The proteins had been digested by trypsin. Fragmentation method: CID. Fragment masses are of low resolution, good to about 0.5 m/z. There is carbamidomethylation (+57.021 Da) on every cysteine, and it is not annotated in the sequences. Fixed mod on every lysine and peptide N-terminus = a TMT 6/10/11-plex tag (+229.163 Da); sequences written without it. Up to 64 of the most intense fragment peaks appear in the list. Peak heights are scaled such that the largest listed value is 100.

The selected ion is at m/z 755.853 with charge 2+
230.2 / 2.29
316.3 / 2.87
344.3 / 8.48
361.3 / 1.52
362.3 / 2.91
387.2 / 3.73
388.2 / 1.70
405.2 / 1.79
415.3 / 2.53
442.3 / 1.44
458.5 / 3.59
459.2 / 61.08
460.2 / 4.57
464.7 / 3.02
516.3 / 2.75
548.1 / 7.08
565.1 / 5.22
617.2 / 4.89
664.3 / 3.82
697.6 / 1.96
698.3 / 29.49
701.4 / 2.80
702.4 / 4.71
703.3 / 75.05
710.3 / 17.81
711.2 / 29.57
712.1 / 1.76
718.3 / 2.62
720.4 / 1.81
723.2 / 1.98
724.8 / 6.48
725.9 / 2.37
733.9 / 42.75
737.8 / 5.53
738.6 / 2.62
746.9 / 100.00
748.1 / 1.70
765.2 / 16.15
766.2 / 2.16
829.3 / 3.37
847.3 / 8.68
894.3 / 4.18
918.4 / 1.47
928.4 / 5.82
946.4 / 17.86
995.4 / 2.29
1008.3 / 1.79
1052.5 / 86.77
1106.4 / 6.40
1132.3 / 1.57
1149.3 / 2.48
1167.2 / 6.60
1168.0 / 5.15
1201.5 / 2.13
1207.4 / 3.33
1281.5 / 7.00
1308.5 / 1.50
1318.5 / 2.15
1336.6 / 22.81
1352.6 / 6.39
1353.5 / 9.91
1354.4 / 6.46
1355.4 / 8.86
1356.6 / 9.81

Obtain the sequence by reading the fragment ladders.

Converting the precursor at m/z 755.853 (2+) to neutral mass gives 1509.691 Da.

y ions: C-terminus first, starting mass water plus a proton (19.018):
y? 405.2: +386.2 = residues left unassigned
y? 565.1: +159.9 = C(+57.02)
y? 664.3: +99.2 = V
y? 765.2: +100.9 = T
y? 894.3: +129.1 = E
y? 995.4: +101.1 = T
y? 1052.5: +57.1 = G
Final y -> MH+: 458.2 = a mass that would fit D + N, or Q + T, after taking off the terminal +229.16

The b ladder begins at 1.007 (a proton) and is read from the N-terminus:
b1 344.3: +343.3 = N with the terminal +229.16
b2 459.2: +114.9 = D
b3 516.3: +57.1 = G
b4 617.2: +100.9 = T
b6 847.3: +230.1 = a mass that would fit D + D, or E + T, or M + V
b7 946.4: +99.1 = V
b8 1106.4: +160.0 = C(+57.02)
b9 1207.4: +101.0 = T
b10 1336.6: +129.2 = E
Last b -> MH+ - H2O (whole peptide): 156.1 = R

Matched peptide: NDGTETVCTER. Calculated mass: 1509.693 Da.

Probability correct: 99%
Interpreted peaks:
y3	405.2
y4	565.1
y5	664.3
y6	765.2
y7	894.3
y8	995.4
y9	1052.5
b1	344.3
b2	459.2
b3	516.3
b4	617.2
b6	847.3
b7	946.4
b8	1106.4
b9	1207.4
b10	1336.6
y3-H2O	387.2
y4-NH3	548.1
y10-H2O	1149.3
b6-H2O	829.3
b7-H2O	928.4
b10-H2O	1318.5
a1	316.3
a5	718.3
parent-H2O(2+)	746.9
b2 iso1	460.2
y6 iso1	766.2